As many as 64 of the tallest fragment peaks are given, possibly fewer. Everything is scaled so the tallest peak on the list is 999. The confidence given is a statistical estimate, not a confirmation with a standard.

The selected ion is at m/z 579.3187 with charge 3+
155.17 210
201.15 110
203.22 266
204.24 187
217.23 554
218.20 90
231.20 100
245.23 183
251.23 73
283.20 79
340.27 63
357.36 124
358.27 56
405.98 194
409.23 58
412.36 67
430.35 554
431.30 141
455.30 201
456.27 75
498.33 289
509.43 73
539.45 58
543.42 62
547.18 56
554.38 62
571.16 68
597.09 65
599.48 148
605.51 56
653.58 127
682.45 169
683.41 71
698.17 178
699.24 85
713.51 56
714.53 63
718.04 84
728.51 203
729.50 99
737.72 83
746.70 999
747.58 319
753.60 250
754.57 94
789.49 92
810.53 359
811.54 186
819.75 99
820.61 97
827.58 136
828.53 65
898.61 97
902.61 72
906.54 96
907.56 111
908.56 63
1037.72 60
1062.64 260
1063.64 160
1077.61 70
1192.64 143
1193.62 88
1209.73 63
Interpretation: MIADLHPMKRLGTPR (0.90)
Calculated monoisotopic mass: 1734.9386 Da
Precursor mass error: -2.5 ppm
Share of listed intensity explained: 45%
Cleavages seen: 6 of 14
Order taken from the database: M1-I2, A3-D4, H6-M8, K9-R10, G12-R15
Assigned peaks:
155.17 210 none
201.15 110 none
203.22 266 none
204.24 187 none
217.23 554 a2
218.20 90 none
231.20 100 none
245.23 183 b2
251.23 73 none
283.20 79 none
340.27 63 none
357.36 124 none
358.27 56 none
405.98 194 none
409.23 58 none
412.36 67 y4-H2O
430.35 554 y4
431.30 141 none
455.30 201 b8++
456.27 75 none
498.33 289 y13+++
509.43 73 none
539.45 58 none
543.42 62 y5
547.18 56 none
554.38 62 none
571.16 68 none
597.09 65 y10++
599.48 148 none
605.51 56 none
653.58 127 y11++
682.45 169 b12++ or y6-NH3
683.41 71 none
698.17 178 none
699.24 85 none
713.51 56 none
714.53 63 none
718.04 84 none
728.51 203 none
729.50 99 none
737.72 83 y13-H2O++
746.70 999 y13++
747.58 319 none
753.60 250 none
754.57 94 none
789.49 92 none
810.53 359 y7-NH3
811.54 186 y7-NH3 iso1
819.75 99 none
820.61 97 none
827.58 136 y7
828.53 65 y7 iso1
898.61 97 none
902.61 72 none
906.54 96 none
907.56 111 none
908.56 63 none
1037.72 60 none
1062.64 260 none
1063.64 160 none
1077.61 70 none
1192.64 143 y10
1193.62 88 none
1209.73 63 none

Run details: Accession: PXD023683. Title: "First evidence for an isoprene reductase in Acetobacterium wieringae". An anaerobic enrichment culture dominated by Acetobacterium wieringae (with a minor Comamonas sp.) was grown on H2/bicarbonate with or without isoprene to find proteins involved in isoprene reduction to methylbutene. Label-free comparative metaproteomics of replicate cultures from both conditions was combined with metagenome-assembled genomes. The protease used was trypsin. Which instrument and fragmentation? Orbitrap Fusion Lumos and HCD. Expect fragment mass errors of up to 0.5 m/z.